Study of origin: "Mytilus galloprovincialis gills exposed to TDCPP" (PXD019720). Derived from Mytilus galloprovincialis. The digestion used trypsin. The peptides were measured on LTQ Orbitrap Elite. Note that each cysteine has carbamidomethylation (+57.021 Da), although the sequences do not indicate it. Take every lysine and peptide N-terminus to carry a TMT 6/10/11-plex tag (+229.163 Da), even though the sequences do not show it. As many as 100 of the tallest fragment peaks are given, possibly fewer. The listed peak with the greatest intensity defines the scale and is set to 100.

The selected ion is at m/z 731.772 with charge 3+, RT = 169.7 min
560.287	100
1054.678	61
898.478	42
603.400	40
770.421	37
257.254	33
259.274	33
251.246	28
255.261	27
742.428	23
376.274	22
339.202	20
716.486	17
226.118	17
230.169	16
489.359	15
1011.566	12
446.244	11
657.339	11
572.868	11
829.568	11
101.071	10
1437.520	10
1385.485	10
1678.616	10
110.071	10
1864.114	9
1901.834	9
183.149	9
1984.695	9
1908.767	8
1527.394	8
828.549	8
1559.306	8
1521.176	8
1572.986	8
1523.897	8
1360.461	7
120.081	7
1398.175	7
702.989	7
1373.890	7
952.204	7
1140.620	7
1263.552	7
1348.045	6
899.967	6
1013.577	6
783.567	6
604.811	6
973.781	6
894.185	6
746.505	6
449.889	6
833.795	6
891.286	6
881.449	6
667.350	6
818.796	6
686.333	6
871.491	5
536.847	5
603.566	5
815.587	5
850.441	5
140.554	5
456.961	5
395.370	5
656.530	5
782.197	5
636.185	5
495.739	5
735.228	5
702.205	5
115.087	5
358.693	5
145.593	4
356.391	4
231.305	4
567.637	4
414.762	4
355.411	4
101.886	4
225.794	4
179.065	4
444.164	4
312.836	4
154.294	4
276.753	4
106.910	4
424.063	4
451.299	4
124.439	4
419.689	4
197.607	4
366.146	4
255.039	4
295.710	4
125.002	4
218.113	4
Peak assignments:
- 376.274: y1 +K
- 489.359: y2 +L
- 603.400: y3 +N
- 716.486: y4 +I
- 829.568: y5 +L
- 1054.678: y7 +PQ
- 446.244: b2 +TD
- 560.287: b3 +N
- 657.339: b4 +P
- 770.421: b5 +I
- 898.478: b6 +Q
- 1011.566: b7 +L
- 881.449: b6-NH3
- 742.428: a5
- 339.202: internal-PIQ
- 101.071: Imm-Q
- 230.169: whole tag
What it could be:
1. TDNPIQLQPQLINLK (0.99)
Elemental formula: C93[13C]8H171N23[15N]2O28
Monoisotopic mass: 2192.2934 Da
Taxon: Mytilus galloprovincialis
Precursor neutral mass: 2192.294 Da
Residues whose order the peaks leave open: T1-D2, P9-Q10